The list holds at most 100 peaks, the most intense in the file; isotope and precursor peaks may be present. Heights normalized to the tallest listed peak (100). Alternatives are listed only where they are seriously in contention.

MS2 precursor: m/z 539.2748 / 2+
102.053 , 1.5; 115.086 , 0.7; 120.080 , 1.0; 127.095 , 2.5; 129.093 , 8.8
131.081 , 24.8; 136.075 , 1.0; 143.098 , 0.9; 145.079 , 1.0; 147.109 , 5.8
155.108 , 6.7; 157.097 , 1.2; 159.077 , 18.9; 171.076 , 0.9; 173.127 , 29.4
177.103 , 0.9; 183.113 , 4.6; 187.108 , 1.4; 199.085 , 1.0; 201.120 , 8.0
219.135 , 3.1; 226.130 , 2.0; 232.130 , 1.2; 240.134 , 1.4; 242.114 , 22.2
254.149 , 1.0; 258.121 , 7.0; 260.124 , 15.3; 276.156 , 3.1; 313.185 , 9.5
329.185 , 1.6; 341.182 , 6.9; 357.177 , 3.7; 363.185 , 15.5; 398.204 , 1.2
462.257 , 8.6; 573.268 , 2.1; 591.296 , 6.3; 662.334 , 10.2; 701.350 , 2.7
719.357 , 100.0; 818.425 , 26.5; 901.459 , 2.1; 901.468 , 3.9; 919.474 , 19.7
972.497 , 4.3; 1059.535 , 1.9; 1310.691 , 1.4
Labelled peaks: 131.081 = a2 | 157.097 = VG internal | 159.077 = b2 | 187.108 = VS internal | 232.130 = a3 | 242.114 = b3-18 | 260.124 = b3 | 276.156 = y2 | 329.185 = ATVG internal | 341.182 = b4-18 | 357.177 = VGAE internal | 363.185 = y3 | 398.204 = b5-18 | 462.257 = y4 | 591.296 = y5 | 662.334 = y6 | 701.350 = y7-18 | 719.357 = y7 | 818.425 = y8 | 901.459 = y9-18 | 919.474 = y9 | 972.497 = y10-18
First choice: SATVGAEVSEK (almost certain)
Molecular formula: C44H76N12O19
Theoretical neutral mass: 1076.5350 Da
Intensity explained: 73%
Backbone bonds with an ion: 8 of 10
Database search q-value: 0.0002
Precursor neutral mass: 1076.535 Da

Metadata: Proteolytic enzyme: trypsin.